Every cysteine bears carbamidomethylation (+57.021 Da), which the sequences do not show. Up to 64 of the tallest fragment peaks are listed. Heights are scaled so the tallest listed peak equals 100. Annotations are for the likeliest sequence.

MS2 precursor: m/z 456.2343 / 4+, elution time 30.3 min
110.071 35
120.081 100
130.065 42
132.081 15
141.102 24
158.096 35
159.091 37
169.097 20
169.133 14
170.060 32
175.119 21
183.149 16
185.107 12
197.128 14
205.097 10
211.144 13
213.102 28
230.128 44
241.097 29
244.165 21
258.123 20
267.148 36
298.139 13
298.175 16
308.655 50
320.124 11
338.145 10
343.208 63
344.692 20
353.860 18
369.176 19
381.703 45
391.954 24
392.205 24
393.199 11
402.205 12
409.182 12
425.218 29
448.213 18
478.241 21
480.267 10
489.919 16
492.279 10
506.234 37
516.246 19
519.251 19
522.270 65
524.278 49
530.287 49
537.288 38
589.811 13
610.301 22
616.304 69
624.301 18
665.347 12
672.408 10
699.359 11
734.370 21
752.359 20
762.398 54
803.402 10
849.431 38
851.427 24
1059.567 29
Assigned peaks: 110.071 [immonium H], 141.102 [AP-CO internal], 159.091 [immonium W], 169.097 [AP internal], 175.119 [y1], 183.149 [PL-CO internal], 211.144 [PL internal], 230.128 [a2], 258.123 [b2], 298.139 [PAE internal], 298.175 [PLS internal], 338.145 [EAH internal], 343.208 [y3], 353.860 [y10 3+], 369.176 [APAE internal], 381.703 [y7 2+], 391.954 [y15 4+], 392.205 [y15 4+ M+1], 409.182 [AEAH internal], 425.218 [y8 2+], 478.241 [b9-H2O 2+], 480.267 [y4], 489.919 [y14 3+], 506.234 [PAEAH internal], 522.270 [y15 3+], 530.287 [y10 2+], 537.288 [y5], 589.811 [y11-H2O 2+], 665.347 [y6], 734.370 [y14 2+], 762.398 [y7], 849.431 [y8], 1059.567 [y10]
Rank 1: WAPAEAHPLSPQGHPAR, probability 99%
Formula: C82H120N26O22; Precursor mass error: +0.6 ppm; Cleavages seen: 10 of 16; Protein's organism: Homo sapiens; Neutral mass: 1820.908 Da; Order taken from the database: W1-A2, A4-H7, P8-L9, P15-A16

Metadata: The sample was obtained from Homo sapiens. Fragmentation was carried out by HCD.